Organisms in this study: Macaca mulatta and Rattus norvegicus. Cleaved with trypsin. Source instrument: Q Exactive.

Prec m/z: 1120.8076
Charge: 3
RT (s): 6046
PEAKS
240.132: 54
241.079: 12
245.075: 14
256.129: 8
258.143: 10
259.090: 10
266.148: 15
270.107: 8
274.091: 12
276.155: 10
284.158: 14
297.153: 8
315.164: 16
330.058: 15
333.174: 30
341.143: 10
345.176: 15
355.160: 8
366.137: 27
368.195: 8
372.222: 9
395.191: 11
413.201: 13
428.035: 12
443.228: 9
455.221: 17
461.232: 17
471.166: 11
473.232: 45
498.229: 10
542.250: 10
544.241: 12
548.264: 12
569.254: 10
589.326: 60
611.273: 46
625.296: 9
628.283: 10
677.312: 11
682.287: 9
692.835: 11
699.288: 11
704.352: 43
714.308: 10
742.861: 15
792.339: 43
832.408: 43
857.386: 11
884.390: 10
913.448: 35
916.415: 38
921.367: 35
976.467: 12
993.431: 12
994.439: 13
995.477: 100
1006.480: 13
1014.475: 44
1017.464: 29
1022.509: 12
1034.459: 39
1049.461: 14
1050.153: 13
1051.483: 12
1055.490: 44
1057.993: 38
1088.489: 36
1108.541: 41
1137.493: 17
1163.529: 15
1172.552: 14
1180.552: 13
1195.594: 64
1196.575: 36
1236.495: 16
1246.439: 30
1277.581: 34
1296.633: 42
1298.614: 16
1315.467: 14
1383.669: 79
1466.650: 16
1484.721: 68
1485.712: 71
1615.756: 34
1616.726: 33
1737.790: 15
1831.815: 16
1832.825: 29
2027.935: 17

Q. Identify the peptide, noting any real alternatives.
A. SEKQS[+79.9663]S[+79.9663]PDQVSPVSEMTSTSLYQDKQEGK [98%]

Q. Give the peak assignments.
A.
m/z 240.132: internal EK-H2O
m/z 258.143: internal EK
m/z 266.148: internal VSP-H2O
m/z 284.158: internal VSP
m/z 315.164: y3-H2O
m/z 333.174: y3
m/z 341.143: internal PDQ
m/z 345.176: b3
m/z 413.201: internal PVSE
m/z 443.228: y4-H2O
m/z 455.221: b4-H2O
m/z 461.232: y4
m/z 473.232: b4
m/z 542.250: b5-H3PO4
m/z 544.241: internal PVSEM
m/z 589.326: y5
m/z 704.352: y6
m/z 742.861: y13 2+
m/z 832.408: y7
m/z 916.415: y16 2+
m/z 995.477: y8
m/z 1014.475: y18 2+
m/z 1049.461: y19-NH3 2+
m/z 1057.993: y19 2+
m/z 1108.541: y9
m/z 1195.594: y10
m/z 1246.439: b10
m/z 1277.581: y23 2+
m/z 1296.633: y11
m/z 1315.467: b11-H2O
m/z 1383.669: y12
m/z 1484.721: y13
m/z 1485.712: y13 iso1
m/z 1615.756: y14
m/z 1831.815: y16
m/z 1832.825: y16 iso1
m/z 2027.935: y18

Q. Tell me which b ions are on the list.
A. b3, b4 and b10.